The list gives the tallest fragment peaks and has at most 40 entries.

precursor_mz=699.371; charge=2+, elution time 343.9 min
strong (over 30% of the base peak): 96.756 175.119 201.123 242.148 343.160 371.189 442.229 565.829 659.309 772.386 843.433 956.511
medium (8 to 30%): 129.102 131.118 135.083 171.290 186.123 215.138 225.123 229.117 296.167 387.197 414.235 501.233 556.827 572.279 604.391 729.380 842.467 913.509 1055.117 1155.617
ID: DLNVLAISANPDR [99%]
Modified residues: none | Explained intensity: 61% | Protein: Peptidase M14 domain-containing protein (TRIADDRAFT_36680, B3SAM2) | Protein positions: 36-48 | Neutral mass: 1396.727 Da | Residues the ladder does not order: D1-L2, P11-D12
Fragment annotation: y1 = 175.12, a2 = 201.12, b2 = 229.12, b3 = 343.16, y3 = 387.20, a4 = 414.24, b4 = 442.23, y4 = 501.23, y5 = 572.28, y6 = 659.31, y7 = 772.39, y8 = 843.43, y9 = 956.51

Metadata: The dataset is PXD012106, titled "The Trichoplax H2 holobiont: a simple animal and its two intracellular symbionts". The sample comes from Trichoplax sp. H2. Experimental condition: material: whole animals. Digestion of the proteins employed trypsin. The spectra come from Q Exactive, and fragmentation was by HCD.